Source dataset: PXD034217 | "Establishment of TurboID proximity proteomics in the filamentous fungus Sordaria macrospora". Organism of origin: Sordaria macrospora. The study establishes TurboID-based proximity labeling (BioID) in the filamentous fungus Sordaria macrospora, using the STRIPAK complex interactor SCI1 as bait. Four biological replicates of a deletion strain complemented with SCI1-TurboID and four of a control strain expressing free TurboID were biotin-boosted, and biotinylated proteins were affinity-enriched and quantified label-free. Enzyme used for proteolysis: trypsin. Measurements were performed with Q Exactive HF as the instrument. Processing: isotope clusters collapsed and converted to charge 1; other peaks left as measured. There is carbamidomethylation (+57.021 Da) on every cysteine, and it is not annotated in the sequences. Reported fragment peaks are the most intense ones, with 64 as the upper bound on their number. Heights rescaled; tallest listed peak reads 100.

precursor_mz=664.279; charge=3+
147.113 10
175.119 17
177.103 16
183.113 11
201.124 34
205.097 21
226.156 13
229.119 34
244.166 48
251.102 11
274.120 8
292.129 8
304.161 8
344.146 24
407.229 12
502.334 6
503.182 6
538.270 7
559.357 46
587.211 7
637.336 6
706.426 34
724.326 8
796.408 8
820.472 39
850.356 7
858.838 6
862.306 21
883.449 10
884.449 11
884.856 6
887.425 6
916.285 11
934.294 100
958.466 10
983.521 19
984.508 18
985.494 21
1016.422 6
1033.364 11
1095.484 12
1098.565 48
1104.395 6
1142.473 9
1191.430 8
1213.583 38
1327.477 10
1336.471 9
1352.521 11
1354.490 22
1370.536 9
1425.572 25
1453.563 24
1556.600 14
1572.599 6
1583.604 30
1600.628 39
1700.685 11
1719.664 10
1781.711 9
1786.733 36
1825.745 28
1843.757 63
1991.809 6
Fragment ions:
147.11  y1+
244.17  y2+
407.23  y3+
538.27  y4+
637.34  y5+
887.43  y7+
958.47  y8+
1370.54  y11+
1600.63  y13+
850.36  y14++
1786.73  y15+
1843.76  y16+
205.10  b2+
292.13  b3+
934.29  b8+
1033.36  b9+
1104.40  b10+
1191.43  b11+
1354.49  b12+
1453.56  b13+
226.16  y2-H2O+
1583.60  y13-NH3+
1825.75  y16-H2O+
274.12  b3-H2O+
916.29  b8-H2O+
1336.47  b12-H2O+
177.10  a2+
1425.57  a13+
183.11  int. VT-H2O
201.12  int. VT
251.10  int. SY
Peptide call: FGSVTECDVASYVMYPK with a calcium ion in place of two protons (+37.947 Da) (unlocalised) 90%
Species: Sordaria macrospora